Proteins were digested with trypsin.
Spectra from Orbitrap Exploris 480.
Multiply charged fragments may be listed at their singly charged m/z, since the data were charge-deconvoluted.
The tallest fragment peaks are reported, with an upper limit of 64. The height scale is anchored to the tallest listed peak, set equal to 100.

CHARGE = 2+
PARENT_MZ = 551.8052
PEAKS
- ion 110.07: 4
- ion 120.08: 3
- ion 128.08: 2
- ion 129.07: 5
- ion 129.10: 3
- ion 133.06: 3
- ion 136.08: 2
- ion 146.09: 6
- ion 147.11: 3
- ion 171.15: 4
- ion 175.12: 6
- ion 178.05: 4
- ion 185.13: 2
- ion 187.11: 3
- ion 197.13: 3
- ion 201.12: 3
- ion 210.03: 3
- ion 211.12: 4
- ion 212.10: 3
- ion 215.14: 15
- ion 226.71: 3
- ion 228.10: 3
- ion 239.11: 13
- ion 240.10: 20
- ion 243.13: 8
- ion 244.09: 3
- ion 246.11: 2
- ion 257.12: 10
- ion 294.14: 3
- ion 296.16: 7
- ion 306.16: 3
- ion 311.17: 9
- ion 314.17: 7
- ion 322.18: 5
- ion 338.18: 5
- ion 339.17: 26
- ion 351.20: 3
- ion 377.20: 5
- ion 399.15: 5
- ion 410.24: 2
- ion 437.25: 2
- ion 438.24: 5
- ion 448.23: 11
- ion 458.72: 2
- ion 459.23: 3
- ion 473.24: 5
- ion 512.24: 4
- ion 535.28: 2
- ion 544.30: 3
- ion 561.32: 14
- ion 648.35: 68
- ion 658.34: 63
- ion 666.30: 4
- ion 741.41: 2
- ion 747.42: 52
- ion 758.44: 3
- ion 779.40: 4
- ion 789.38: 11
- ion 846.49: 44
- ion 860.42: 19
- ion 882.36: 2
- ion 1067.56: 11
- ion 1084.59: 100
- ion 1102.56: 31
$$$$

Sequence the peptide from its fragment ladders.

At charge 2+, a precursor m/z of 551.8052 gives a neutral mass of 1101.596 Da.

The y series is read from the C-terminus and starts from water plus a proton (19.018):
y1 175.12: +156.10 = R
y2 306.16: +131.04 = M
y3 377.20: +71.04 = A
y4 448.23: +71.03 = A
y5 561.32: +113.09 = L/I
y6 648.35: +87.03 = S
y7 747.42: +99.07 = V
y8 846.49: +99.07 = V
Intact peptide (MH+) less the final y ion: 256.11 = a mass that would fit Q + Q

These steps get as far as <256.11>VVSLAAMR, leaving the gaps open. I and L are not distinguished.

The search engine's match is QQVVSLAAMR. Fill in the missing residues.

- QQ: calculated 256.117, observed 256.11
The peptide's calculated mass is 1101.596 Da.

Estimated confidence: 0.99
Labelled peaks: y6 = 648.35; y7 = 747.42; y8 = 846.49; b3-NH3 = 339.17; b2-NH3 = 240.10; y5 = 561.32; b2-H2O = 239.11; y4 = 448.23; b2 = 257.12; y1 = 175.12; b4-NH3 = 438.24; b3-H2O = 338.18; y3 = 377.20; internal VS = 187.11; internal SL = 201.12; y2 = 306.16; internal LA = 185.13; b4-H2O = 437.25